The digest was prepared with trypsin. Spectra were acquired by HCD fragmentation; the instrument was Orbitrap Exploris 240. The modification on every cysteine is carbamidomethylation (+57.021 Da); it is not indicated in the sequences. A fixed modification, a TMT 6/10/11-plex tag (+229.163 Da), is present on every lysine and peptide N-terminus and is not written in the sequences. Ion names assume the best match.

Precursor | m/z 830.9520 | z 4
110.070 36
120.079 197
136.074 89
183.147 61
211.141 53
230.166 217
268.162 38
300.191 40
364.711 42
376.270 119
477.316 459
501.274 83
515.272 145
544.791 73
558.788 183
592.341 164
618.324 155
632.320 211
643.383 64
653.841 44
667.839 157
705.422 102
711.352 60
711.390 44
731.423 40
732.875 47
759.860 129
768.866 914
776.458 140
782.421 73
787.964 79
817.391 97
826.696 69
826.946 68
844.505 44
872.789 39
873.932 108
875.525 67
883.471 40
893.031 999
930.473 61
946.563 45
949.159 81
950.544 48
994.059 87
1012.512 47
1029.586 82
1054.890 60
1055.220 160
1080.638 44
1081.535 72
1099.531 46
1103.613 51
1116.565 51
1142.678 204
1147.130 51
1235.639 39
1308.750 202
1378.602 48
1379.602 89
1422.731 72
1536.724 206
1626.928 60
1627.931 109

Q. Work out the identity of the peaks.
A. immonium F 120.079 | immonium Y 136.074 | internal-PI-CO 183.147 | internal-PI 211.141 | intact tag 230.166 | internal-PVA 268.162 | b3++ 300.191 | b4++ 364.711 | y1 376.270 | y2 477.316 | b7++ 515.272 | b8++ 558.788 | y3 592.341 | b9++ 632.320 | internal-PILYR 643.383 | b10++ 667.839 | y4 705.422 | b11++ 711.352 | b4-NH3 711.390 | y11++ 731.423 | b12-H2O++ 759.860 | b12++ 768.866 | y5 776.458 | b5-NH3 782.421 | y12++ 787.964 | b13++ 817.391 | p-NH3++++ 826.696 | p-NH3++++ iso1 826.946 | y13++ 844.505 | b22+++ 872.789 | b14++ 873.932 | y6 875.525 | b6-NH3 883.471 | y14++ 893.031 | b15++ 930.473 | y7 946.563 | y15++ 950.544 | y16++ 994.059 | b7-NH3 1012.512 | y17++ 1029.586 | b17-NH3++ 1081.535 | b8-NH3 1099.531 | b8 1116.565 | y9 1142.678 | b24++ 1422.731 | b12 1536.724

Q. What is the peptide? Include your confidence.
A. NVREATESFASDPILYRPVAVALDTK - 99%

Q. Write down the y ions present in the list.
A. y1, y2, y3, y4, y5, y6, y7, y9, y11, y12, y13, y14, y15, y16 and y17.

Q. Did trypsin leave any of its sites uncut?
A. The enzyme failed to cut after R3, giving a count of 1.

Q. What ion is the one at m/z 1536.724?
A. m/z 1536.724 corresponds to b12, i.e. the first 12 residues (NVREATESFASD), charge 1+.

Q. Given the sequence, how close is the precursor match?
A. Against the calculated m/z of 830.9618, the error is -11.8 ppm.